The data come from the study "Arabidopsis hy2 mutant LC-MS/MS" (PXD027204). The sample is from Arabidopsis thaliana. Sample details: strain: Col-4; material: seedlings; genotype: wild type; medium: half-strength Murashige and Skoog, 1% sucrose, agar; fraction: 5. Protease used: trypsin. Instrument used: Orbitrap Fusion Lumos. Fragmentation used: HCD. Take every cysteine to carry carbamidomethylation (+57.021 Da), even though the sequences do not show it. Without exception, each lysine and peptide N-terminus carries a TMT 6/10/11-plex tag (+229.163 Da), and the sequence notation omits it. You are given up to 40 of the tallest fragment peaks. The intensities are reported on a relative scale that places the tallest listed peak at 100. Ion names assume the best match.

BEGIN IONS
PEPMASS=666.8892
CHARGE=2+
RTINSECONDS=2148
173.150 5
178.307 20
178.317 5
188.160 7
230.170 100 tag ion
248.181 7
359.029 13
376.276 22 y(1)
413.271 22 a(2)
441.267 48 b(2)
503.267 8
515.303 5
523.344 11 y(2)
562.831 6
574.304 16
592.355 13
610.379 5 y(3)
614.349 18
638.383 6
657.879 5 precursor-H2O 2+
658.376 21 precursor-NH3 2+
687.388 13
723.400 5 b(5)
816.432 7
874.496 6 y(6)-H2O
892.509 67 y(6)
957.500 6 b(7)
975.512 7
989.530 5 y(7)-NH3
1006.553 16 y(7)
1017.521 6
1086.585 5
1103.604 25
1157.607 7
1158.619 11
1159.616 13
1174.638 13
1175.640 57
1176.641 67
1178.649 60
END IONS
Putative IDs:
#1 PNPQGSFK - almost certain
Mods: only the fixed ones; Chemical formula: C55[13C]8H99N13[15N]2O16; Calculated mass: 1331.7603 Da; Share of listed intensity explained: 45%; Backbone bonds with an ion: 5 of 7; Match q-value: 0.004; Precursor neutral mass: 1331.764 Da